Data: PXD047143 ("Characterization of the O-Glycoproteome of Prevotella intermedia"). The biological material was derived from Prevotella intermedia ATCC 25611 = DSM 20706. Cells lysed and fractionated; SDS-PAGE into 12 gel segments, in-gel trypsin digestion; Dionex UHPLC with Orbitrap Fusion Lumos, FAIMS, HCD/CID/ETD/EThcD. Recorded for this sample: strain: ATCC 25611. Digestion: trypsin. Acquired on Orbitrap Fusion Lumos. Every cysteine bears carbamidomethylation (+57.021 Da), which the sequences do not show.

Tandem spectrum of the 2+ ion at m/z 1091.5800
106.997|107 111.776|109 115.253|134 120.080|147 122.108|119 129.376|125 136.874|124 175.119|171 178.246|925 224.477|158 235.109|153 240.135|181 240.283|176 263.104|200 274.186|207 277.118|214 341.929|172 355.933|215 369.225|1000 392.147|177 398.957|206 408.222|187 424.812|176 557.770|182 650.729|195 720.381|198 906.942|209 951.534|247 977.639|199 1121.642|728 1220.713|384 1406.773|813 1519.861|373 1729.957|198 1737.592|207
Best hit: DFEVTALGEVGLLNNQIPPR
ID confidence: fairly confident
Theoretical neutral mass: 2181.1430 Da
Precursor error: +1.1 ppm
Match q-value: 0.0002
Interpreted peaks:
  120.08 imm(F)
  175.12 y1
  235.11 a2
  263.10 b2
  277.12 int. FE
  369.23 y3
  392.15 b3
  951.53 y8
  1121.64 y10
  1220.71 y11
  1406.77 y13
  1519.86 y14